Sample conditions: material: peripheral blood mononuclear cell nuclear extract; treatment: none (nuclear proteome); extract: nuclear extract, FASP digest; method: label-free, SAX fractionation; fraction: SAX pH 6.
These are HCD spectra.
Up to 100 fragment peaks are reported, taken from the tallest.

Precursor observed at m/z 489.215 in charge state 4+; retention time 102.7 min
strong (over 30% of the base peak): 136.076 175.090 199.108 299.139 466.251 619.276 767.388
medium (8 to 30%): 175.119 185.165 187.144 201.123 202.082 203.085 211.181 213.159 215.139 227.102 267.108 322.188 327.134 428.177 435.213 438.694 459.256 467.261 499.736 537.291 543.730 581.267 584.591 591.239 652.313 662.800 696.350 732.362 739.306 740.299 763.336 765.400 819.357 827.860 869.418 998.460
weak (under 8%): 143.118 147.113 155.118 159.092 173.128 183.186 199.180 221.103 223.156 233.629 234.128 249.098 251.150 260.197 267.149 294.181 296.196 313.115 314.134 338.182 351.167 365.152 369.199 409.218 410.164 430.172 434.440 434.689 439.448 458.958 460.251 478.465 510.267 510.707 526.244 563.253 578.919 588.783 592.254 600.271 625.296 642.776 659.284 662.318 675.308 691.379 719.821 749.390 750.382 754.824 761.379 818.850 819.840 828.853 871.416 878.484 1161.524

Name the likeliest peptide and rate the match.
  AMPESNYYEHIC[+57.0215]HFR, 99%

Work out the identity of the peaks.
136.076 -> imm Y; 619.276 -> y4; 175.090 -> a2; 299.139 -> internal-YY-CO; 199.108 -> internal-PE-CO; 763.336 -> y11²⁺; 435.213 -> y6²⁺; 581.267 -> y8²⁺; 175.119 -> y1; 732.362 -> y5; 584.591 -> y13³⁺; 869.418 -> y6; 227.102 -> internal-PE; 827.860 -> y12²⁺; 499.736 -> y7²⁺; 662.800 -> y9²⁺; 998.460 -> y7; 428.177 -> internal-PESN; 327.134 -> internal-YY; 322.188 -> y2; 203.085 -> b2; 438.694 -> y13⁴⁺; 267.108 -> internal-EH; 202.082 -> internal-SN; 819.357 -> y12-H2O²⁺ 13C; 591.239 -> internal-PESNY; 249.098 -> internal-EH-H2O; 1161.524 -> y8; 719.821 -> y10²⁺; 314.134 -> internal-PES; 430.172 -> internal-YEH; 754.824 -> y11-NH3²⁺; 818.850 -> y12-H2O²⁺; 251.150 -> internal-HI; 223.156 -> internal-HI-CO; 659.284 -> b11-H2O²⁺